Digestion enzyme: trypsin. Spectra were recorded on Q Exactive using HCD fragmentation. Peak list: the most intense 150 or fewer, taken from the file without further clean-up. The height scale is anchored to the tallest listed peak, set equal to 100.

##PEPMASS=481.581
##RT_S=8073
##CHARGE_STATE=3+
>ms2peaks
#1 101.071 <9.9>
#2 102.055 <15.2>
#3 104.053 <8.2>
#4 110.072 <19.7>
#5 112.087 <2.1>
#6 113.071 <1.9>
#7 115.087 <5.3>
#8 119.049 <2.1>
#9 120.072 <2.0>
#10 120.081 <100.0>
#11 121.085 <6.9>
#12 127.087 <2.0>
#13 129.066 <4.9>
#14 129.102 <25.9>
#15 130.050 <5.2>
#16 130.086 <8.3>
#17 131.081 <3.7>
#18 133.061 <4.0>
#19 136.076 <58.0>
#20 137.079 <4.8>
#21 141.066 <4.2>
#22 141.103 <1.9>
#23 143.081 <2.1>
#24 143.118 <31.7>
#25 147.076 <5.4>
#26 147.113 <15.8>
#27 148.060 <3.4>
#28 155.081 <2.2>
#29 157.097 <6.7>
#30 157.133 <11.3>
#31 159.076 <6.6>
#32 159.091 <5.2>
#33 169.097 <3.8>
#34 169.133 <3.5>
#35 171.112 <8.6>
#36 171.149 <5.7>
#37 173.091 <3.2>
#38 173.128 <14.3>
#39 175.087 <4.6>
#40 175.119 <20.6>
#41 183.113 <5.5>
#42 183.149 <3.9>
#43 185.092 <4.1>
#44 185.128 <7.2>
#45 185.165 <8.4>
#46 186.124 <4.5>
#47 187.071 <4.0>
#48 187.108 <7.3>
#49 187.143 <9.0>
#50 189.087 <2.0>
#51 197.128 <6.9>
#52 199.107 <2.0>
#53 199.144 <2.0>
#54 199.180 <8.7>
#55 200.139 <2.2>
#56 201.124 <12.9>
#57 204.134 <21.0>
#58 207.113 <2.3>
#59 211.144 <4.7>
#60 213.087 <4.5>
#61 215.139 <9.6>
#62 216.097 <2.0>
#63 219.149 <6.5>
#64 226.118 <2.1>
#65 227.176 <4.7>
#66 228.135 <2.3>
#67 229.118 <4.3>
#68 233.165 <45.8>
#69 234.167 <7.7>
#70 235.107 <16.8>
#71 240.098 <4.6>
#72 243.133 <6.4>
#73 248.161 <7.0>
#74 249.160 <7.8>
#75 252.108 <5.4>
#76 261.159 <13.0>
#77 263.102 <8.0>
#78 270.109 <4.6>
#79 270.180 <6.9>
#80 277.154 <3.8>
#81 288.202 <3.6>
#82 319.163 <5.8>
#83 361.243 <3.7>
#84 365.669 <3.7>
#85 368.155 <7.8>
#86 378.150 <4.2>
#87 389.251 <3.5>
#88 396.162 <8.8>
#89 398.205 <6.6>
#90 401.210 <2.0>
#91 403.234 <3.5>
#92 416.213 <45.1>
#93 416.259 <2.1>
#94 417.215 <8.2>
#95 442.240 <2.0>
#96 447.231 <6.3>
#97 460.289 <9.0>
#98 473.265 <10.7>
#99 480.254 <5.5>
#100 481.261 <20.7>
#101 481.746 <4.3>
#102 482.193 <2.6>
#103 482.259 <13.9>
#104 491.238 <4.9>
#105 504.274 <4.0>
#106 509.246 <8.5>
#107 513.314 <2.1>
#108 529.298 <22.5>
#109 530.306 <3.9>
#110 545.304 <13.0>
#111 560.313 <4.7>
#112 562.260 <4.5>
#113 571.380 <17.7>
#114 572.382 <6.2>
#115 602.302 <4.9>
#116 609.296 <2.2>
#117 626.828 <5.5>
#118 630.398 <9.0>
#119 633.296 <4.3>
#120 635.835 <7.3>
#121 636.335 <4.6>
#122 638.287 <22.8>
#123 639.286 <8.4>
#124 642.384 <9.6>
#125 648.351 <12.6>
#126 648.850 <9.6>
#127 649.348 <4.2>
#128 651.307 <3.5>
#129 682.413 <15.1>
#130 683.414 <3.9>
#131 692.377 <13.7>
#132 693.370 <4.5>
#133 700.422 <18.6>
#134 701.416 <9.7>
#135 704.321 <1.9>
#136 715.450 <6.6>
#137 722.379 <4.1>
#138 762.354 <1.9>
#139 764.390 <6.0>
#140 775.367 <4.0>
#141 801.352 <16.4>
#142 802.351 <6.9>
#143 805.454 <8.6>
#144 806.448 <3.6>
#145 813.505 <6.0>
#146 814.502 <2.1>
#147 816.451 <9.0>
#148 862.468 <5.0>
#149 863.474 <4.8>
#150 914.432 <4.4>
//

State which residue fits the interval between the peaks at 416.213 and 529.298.
The spacing of 113.085 matches leucine or isoleucine (L/I), whose residue mass is 113.084.

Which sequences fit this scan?
HNGSLEYLLPDGK (confidence 99%)

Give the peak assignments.
| m/z | ion |
|---|---|
| 102.06 | imm. E |
| 110.07 | imm. H |
| 129.10 | y(1)-H2O |
| 130.09 | y(1)-NH3 |
| 136.08 | imm. Y |
| 137.08 | imm. Y M+1 |
| 147.11 | y(1) |
| 186.12 | y(2)-H2O |
| 187.11 | y(2)-NH3 |
| 204.13 | y(2) |
| 252.11 | b(2) |
| 270.11 | int PDG |
| 319.16 | y(3) |
| 378.15 | b(4)-H2O |
| 396.16 | b(4) |
| 398.21 | y(4)-H2O |
| 416.21 | y(4) |
| 417.22 | y(4) M+1 |
| 491.24 | b(5)-H2O |
| 509.25 | b(5) |
| 529.30 | y(5) |
| 530.31 | y(5) M+1 |
| 638.29 | b(6) |
| 639.29 | b(6) M+1 |
| 642.38 | y(6) |
| 801.35 | b(7) |
| 802.35 | b(7) M+1 |
| 914.43 | b(8) |

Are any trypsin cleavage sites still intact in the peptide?
None present.

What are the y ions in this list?
y1, y2, y3, y4, y5 and y6.

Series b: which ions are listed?
b2, b4, b5, b6, b7 and b8.